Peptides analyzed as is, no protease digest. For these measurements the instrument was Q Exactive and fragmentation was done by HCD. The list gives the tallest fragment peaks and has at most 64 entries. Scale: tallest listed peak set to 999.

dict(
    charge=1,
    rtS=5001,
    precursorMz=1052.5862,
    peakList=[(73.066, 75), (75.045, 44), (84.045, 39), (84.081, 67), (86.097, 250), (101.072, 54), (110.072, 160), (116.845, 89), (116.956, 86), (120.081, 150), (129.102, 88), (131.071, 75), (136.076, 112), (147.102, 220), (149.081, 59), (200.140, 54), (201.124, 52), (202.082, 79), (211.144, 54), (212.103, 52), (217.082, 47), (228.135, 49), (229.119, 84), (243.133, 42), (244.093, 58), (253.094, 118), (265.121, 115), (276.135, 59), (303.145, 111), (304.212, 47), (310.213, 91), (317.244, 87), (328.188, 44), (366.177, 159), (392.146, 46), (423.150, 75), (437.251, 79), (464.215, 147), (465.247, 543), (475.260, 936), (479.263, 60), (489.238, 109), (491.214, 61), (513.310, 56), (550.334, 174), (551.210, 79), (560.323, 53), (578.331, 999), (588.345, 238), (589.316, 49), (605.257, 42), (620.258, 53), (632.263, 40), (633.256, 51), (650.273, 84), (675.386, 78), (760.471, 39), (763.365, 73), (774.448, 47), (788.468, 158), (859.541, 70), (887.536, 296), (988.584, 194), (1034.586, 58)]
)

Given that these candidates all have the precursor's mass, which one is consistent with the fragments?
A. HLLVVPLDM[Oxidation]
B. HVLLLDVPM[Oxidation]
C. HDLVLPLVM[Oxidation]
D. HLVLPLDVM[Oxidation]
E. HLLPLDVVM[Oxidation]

C, HDLVLPLVM[Oxidation]. Matched b and y ions stand at 2 for A, 1 for B, 10 for C, 3 for D and 3 for E.

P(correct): 0.99
Assigned peaks:
m/z 86.097: L/I immonium
m/z 110.072: H immonium
m/z 201.124: y2-64
m/z 211.144: int. LP
m/z 229.119: int. DL
m/z 253.094: b2
m/z 265.121: y2
m/z 310.213: int. VLP
m/z 328.188: int. DLV
m/z 366.177: b3
m/z 437.251: a4
m/z 465.247: b4
m/z 475.260: y4
m/z 550.334: a5
m/z 560.323: b5-18
m/z 578.331: b5
m/z 588.345: y5
m/z 675.386: b6
m/z 760.471: a7
m/z 788.468: b7
m/z 859.541: a8
m/z 887.536: b8
m/z 988.584: precursor-64